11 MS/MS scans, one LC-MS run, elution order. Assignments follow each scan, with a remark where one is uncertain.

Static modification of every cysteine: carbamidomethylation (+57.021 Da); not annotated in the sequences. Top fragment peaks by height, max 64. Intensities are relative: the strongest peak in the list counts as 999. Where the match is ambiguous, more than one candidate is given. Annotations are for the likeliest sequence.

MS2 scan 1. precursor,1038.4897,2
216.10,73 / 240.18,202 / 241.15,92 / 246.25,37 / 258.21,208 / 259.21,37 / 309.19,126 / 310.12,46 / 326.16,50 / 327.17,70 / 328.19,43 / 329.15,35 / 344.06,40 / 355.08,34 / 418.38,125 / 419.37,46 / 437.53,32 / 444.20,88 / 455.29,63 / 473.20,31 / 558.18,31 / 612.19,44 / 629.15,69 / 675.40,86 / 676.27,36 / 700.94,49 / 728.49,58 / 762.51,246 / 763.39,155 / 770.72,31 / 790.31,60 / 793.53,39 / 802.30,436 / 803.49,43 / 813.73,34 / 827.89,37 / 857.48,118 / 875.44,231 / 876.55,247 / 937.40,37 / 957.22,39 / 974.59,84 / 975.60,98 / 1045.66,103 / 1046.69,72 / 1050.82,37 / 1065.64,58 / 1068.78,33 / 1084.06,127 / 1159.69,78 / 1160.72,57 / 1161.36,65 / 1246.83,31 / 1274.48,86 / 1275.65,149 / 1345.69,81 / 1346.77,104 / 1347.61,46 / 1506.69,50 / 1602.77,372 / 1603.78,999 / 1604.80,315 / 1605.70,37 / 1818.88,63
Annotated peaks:
y2	246.25
y4	418.38
y7	675.40
y8	762.51
y9	875.44
y10	974.59
y11	1045.66
y13	1275.65
y14	1346.77
y15	1506.69
y16	1603.78
y16 2+	802.30
y18	1818.88
b2	258.21
b4	473.20
y16-H2O 2+	793.53
b2-H2O	240.18
b3-H2O	327.17
b4-H2O	455.29
y9-H2O or y17-H2O 2+	857.48
y4 isotope	419.37
y7 isotope	676.27
y8 isotope	763.39
y11 isotope	1046.69
y14 isotope	1347.61
y16 isotope	1604.80
Possible identities:
1. EQSQPCADN[+0.9840]AVLSSGLTAAR [90%]
Theoretical neutral mass: 2074.9589 Da | Species: Homo sapiens | Measured neutral mass: 2074.965 Da

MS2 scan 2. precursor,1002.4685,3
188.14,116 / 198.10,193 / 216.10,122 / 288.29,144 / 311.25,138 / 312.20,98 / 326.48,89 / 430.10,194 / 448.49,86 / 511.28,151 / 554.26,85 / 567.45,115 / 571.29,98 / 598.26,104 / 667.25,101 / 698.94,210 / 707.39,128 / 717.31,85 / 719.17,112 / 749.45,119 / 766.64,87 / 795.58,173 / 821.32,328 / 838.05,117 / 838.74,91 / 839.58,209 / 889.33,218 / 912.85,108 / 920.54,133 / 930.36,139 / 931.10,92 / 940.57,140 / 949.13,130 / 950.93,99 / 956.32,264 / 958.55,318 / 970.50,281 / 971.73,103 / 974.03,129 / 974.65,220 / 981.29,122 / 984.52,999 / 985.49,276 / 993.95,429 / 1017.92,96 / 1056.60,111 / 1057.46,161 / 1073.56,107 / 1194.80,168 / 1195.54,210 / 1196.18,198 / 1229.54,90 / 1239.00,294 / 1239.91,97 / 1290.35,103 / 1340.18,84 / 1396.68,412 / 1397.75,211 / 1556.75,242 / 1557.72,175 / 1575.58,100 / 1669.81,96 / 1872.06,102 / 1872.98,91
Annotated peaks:
y2	288.29
y4	554.26
y5	667.25
y8	970.50
y9	1057.46
y19 2+	1073.56
y21 2+	1195.54
y22 2+	1239.00
y25 3+	931.10
b2	216.10
b4	430.10
b11 2+	567.45
y26-H2O 3+	958.55
b2-H2O	198.10
b3-H2O	311.25
b5-H2O	511.28
b6-H2O	598.26
a2	188.14
Possible identities:
1. NTITVSPFSGESDICPQDSSTN[+0.9840]IHELR [45%]
2. NTITVSPFSGESDICPQDSSTNIHELR at M+1 [30%]
3. another sequence or form [25%]
Either deamidation, or the instrument picked a heavier isotope.
Measured neutral mass: 3004.384 Da

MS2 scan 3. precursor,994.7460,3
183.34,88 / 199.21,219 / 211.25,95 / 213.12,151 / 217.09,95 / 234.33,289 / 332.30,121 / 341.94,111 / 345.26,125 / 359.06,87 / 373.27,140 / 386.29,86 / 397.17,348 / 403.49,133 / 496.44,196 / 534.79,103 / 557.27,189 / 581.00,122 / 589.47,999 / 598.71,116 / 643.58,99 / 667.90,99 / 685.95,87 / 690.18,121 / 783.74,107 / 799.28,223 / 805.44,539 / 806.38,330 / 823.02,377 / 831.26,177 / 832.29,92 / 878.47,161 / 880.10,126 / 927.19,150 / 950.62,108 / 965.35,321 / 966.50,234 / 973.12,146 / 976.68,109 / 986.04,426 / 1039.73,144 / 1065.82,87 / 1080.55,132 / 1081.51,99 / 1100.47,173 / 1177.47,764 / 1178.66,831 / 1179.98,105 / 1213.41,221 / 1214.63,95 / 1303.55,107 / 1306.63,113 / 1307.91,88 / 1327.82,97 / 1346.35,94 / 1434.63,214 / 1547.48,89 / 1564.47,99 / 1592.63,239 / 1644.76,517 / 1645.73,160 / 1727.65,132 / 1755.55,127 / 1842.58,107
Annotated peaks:
y8	805.44
y8 2+	403.49
y9	965.35
y10	1080.55
y11	1177.47
y11 2+	589.47
y12	1306.63
b10	1100.47
b11	1213.41
b24 2+	1303.55
y3-NH3	359.06
y8 isotope	806.38
y9 isotope	966.50
y10 isotope	1081.51
Possible identities:
1. DGDPDSQEQQLLDFSEPDCPSSSANSR at M+1 [85%]
2. another sequence or form [15%]
Theoretical neutral mass: 2980.2265 Da | Species: Homo sapiens | Measured neutral mass: 2981.216 Da (M+1 peak)

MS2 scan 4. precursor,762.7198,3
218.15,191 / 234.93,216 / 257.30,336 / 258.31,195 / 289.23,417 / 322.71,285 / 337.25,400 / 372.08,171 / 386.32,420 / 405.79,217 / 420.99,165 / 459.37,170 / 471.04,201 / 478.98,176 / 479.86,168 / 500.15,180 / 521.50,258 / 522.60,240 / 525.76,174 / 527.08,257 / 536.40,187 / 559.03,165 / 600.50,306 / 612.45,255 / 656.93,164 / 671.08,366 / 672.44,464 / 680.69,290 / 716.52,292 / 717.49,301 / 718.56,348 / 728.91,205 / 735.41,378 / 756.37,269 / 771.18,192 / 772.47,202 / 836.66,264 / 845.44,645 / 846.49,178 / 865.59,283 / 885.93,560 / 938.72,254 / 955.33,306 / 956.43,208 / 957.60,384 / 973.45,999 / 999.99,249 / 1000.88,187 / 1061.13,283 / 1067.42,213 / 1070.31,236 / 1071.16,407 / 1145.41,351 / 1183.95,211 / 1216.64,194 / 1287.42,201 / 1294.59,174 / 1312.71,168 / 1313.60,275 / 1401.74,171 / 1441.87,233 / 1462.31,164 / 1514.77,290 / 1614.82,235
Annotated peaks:
y2	289.23
y4	459.37
y6	717.49
y7	845.44
y8	973.45
y12	1401.74
y13	1514.77
b6	672.44
b7 2+	386.32
b12	1312.71
b12 2+	656.93
y7 isotope	846.49
Possible identities:
1. RTPM[+15.9949]GIVLDALEQQEEGINR at M+1 [90%]
Theoretical neutral mass: 2284.1481 Da | Species: Homo sapiens | Measured neutral mass: 2285.138 Da (M+1 peak)

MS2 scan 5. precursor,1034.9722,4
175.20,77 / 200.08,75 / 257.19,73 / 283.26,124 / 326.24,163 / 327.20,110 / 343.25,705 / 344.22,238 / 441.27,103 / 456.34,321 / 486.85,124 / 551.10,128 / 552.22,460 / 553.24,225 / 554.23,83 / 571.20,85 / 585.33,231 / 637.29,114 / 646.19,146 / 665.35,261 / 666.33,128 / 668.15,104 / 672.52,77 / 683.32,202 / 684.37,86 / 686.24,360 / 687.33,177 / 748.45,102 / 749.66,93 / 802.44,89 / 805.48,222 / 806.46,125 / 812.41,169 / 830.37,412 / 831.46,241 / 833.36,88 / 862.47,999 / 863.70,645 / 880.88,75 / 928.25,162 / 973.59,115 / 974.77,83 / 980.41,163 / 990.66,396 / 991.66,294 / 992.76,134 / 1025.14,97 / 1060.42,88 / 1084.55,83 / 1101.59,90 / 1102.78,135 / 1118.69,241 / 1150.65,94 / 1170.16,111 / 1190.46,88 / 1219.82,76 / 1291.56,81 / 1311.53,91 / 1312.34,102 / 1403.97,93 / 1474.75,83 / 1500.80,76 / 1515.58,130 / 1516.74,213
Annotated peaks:
y1	175.20
y3	343.25
y4	456.34
y5	585.33
y6	748.45
y7	805.48
y8	862.47
y9	990.66
y10	1118.69
y23 2+	1170.16
y26 2+	1311.53
b6	683.32
b7	830.37
b13	1515.58
y3-NH3	326.24
y9-NH3	973.59
y10-NH3	1101.59
b5-H2O	552.22
b6-H2O	665.35
b7-H2O	812.41
b29-H2O 2+	1500.80
a7	802.44
b5-H2O isotope	553.24
b6-H2O isotope	666.33
b6 isotope	684.37
y7 isotope	806.46
b7 isotope	831.46
y9-NH3 isotope	974.77
y9 isotope	991.66
Possible identities:
1. EPLDDLFPNDEDDPGQGIQQQHSSAAAAAQQGGYEIPAR at M+1 [30%]
2. EPLDDLFPNDEDDPGQ[+0.9840]GIQQQHSSAAAAAQQGGYEIPAR [20%]
3. EPLDDLFPN[+0.9840]DEDDPGQGIQQQHSSAAAAAQQGGYEIPAR [10%]
4. EPLDDLFPNDEDDPGQGIQ[+0.9840]QQHSSAAAAAQQGGYEIPAR [5%]
5. another sequence or form [35%]
Measured neutral mass: 4135.860 Da (M+1 peak)

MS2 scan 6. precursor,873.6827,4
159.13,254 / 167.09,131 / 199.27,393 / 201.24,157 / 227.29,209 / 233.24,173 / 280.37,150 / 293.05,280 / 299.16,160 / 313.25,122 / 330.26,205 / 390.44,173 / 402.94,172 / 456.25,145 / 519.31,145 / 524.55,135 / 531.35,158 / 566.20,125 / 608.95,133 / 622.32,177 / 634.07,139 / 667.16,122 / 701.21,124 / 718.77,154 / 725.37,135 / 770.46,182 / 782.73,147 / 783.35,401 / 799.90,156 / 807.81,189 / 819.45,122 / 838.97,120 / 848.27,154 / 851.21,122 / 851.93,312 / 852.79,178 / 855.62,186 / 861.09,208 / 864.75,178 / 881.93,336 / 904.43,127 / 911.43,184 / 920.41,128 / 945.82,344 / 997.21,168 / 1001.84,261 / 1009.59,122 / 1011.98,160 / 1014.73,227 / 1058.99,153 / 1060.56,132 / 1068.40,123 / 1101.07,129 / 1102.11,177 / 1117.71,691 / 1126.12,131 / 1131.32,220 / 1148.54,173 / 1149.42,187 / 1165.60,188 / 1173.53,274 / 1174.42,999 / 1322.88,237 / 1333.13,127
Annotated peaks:
y9	1014.73
y13 2+	718.77
y16 2+	861.09
y20 2+	1068.40
y25 3+	881.93
y26 3+	920.41
b2	227.29
b3	390.44
b4	519.31
a2	199.27
a10	1117.71
b8 or y18 2+	945.82
Possible identities:
1. IIYEVDDPSLPNDEGITALHNAVCAGHTEIVK at M+1 [40%]
2. IIYEVDDPSLPNDEGITALHN[+0.9840]AVCAGHTEIVK [20%]
3. IIYEVDDPSLPN[+0.9840]DEGITALHNAVCAGHTEIVK [10%]
4. another sequence or form [30%]
Measured neutral mass: 3490.702 Da (M+1 peak)

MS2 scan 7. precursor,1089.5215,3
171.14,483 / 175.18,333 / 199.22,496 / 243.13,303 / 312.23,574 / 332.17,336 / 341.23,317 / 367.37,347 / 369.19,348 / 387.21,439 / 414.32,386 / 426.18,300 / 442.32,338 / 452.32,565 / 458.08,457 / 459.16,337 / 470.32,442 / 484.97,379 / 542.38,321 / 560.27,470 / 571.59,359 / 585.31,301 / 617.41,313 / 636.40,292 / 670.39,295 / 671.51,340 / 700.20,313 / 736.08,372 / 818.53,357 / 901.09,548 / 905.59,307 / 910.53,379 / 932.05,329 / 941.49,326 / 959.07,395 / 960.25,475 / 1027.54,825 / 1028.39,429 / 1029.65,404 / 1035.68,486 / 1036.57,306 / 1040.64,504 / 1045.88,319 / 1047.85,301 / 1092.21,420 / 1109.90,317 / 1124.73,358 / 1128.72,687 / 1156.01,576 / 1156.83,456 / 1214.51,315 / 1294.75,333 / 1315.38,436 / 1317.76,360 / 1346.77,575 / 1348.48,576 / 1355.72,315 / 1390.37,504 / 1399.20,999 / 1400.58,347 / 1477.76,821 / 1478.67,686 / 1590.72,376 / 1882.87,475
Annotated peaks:
y1	175.18
y4	560.27
y8	1027.54
y9	1128.72
y11	1346.77
y12	1477.76
y13	1590.72
y16 2+	941.49
y18 2+	1040.64
b2	199.22
b3	312.23
b4	369.19
b5	470.32
y3-H2O	414.32
y4-H2O	542.38
a2	171.14
y8 isotope	1028.39
y12 isotope	1478.67
Possible identities:
1. TPIGTPAMNMATPTPGHIMSMTPEQLQAWR at M+1 [40%]
2. TPIGTPAMN[+0.9840]MATPTPGHIMSMTPEQLQAWR [35%]
3. another sequence or form [25%]
Either deamidation, or the instrument picked a heavier isotope.
Measured neutral mass: 3265.543 Da (M+1 peak)

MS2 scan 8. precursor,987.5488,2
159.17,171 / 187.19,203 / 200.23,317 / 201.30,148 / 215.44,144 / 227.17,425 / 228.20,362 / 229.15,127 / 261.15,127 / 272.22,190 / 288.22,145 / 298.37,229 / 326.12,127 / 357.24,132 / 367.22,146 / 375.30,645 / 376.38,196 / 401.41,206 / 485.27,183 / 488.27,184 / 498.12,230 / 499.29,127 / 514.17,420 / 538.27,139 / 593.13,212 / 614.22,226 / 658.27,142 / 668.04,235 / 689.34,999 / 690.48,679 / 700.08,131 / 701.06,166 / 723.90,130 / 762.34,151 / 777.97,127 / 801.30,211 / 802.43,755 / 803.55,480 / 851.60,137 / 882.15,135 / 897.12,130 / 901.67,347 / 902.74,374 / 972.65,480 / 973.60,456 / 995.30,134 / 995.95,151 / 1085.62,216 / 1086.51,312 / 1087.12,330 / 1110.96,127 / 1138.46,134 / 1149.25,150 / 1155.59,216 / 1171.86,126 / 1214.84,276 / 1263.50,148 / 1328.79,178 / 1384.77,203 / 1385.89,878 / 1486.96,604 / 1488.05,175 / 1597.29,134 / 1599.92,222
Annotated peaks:
y7	689.34
y8	802.43
y9	901.67
y10	972.65
y11	1085.62
y12	1214.84
y13	1328.79
y14	1385.89
y15	1486.96
y16	1599.92
b3	375.30
b4	488.27
b3-H2O	357.24
b11-NH3	1155.59
a2	200.23
b3 isotope	376.38
y8 isotope	803.55
y15 isotope	1488.05
Possible identities:
1. NLFLTGNQ[+0.9840]LAVLPAGAFAR [70%]
2. NLFLTGN[+0.9840]QLAVLPAGAFAR [10%]
3. another sequence or form [20%]
The doubt is over which residue is modified.
Measured neutral mass: 1973.083 Da

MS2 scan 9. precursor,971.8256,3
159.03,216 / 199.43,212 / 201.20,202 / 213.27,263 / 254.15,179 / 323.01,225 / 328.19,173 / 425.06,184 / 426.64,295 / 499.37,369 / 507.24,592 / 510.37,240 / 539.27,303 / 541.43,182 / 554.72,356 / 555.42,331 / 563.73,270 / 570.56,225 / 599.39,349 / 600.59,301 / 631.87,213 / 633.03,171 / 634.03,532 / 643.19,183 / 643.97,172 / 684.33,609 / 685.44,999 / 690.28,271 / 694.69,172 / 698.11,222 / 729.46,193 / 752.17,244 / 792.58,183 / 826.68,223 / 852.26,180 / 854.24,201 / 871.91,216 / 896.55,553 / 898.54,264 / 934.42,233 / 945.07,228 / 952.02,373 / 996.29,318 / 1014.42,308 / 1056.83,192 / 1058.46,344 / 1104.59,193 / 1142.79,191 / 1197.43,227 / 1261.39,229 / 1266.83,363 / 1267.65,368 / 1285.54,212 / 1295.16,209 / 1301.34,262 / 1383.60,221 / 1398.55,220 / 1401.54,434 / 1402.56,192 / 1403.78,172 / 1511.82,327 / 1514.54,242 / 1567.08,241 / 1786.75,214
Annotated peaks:
y6	684.33
y8	896.55
y17	1786.75
y20 2+	1058.46
b2	254.15
b6	698.11
b9 2+	507.24
b10 2+	563.73
b11	1197.43
b11 2+	599.39
b12 2+	643.19
b26 2+	1383.60
b12-NH3	1267.65
b13-H2O 2+	690.28
Possible identities:
1. RPTDLDVDTLASLLSSN[+0.9840]GCPDPDLVLK at M+1 [55%]
2. RPTDLDVDTLASLLSSNGCPDPDLVLK at M+2 [35%]
Either deamidation, or the instrument picked a heavier isotope.
Species: Homo sapiens | Measured neutral mass: 2912.455 Da (M+1 peak)

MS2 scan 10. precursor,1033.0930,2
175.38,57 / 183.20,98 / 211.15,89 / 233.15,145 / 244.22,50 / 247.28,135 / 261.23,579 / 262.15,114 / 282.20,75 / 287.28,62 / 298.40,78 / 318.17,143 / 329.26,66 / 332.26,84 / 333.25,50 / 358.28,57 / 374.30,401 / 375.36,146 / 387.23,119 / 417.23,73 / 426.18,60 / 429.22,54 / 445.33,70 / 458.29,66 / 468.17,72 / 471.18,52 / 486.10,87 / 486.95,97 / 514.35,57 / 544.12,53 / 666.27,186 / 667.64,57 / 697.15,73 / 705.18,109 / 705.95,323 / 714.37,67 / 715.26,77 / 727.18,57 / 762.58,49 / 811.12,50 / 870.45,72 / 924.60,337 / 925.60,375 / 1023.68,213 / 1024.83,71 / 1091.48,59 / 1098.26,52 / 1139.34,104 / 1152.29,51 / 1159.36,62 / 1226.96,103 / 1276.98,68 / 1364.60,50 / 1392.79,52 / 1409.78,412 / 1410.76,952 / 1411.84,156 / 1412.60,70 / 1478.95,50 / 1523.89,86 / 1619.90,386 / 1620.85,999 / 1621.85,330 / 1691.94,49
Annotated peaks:
y8	925.60
y13	1410.76
y13 2+	705.95
y14	1523.89
y14 2+	762.58
y15	1620.85
y15 2+	811.12
y16	1691.94
b2	261.23
b3	374.30
b4	445.33
y13-H2O	1392.79
b2-NH3	244.22
b10-H2O	1023.68
a2	233.15
a4	417.23
a5	514.35
b3 isotope	375.36
b10-H2O isotope	1024.83
y13 isotope	1411.84
y15 isotope	1621.85
Possible identities:
1. LFLAPLPSSDVPLGQ[+0.9840]QLLR [45%]
2. LFLAPLPSSDVPLGQQ[+0.9840]LLR [40%]
3. another sequence or form [15%]
The doubt is over which residue is modified.
Species: Homo sapiens | Measured neutral mass: 2064.171 Da

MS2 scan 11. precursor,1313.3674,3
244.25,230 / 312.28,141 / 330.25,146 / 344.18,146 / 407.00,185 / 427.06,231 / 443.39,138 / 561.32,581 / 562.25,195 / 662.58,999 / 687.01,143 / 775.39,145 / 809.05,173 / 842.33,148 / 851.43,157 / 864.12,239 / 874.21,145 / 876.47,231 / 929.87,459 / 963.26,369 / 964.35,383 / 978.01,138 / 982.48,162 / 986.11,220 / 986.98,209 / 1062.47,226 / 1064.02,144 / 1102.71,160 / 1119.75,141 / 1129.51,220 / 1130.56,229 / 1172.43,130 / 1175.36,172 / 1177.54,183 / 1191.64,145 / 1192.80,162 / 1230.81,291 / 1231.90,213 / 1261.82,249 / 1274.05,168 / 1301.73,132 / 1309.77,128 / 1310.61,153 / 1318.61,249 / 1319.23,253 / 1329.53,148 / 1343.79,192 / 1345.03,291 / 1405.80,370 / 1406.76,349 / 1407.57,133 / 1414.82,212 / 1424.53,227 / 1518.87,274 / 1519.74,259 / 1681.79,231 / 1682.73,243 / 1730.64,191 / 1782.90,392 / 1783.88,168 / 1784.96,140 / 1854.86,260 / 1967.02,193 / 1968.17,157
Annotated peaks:
y5	561.32
y6	662.58
y7	775.39
y8	876.47
y9	963.26
y10	1062.47
y12	1261.82
y13	1318.61
y14	1405.80
y15	1518.87
y16	1681.79
y17	1782.90
y19	1967.02
b2	244.25
b11	1230.81
b12	1343.79
b13	1414.82
b17 2+	929.87
b18 2+	986.11
b24 2+	1310.61
b21-H2O 2+	1119.75
y5 isotope	562.25
b11 isotope	1231.90
y14 isotope	1406.76
y15 isotope	1519.74
y16 isotope	1682.73
y17 isotope	1783.88
y19 isotope	1968.17
Possible identities:
1. NEPVDRPPVLLIANSQNILATYLSGAQVSTITPTSTR at M+1 [25%]
2. NEPVDRPPVLLIAN[+0.9840]SQNILATYLSGAQVSTITPTSTR [25%]
3. NEPVDRPPVLLIANSQN[+0.9840]ILATYLSGAQVSTITPTSTR [15%]
4. NEPVDRPPVLLIANSQ[+0.9840]NILATYLSGAQVSTITPTSTR [15%]
5. another sequence or form [20%]
Measured neutral mass: 3937.080 Da (M+1 peak)

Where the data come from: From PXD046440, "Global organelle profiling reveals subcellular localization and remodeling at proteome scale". The study's record names Homo sapiens and Human coronavirus OC43. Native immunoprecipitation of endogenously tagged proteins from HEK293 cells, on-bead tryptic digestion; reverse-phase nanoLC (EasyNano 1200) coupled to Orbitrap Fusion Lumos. Sample details: strain: HEK293; material: cells. The proteins had been digested by trypsin. Setup: Orbitrap Fusion Lumos, HCD. Expect fragment mass errors of up to 0.5 m/z.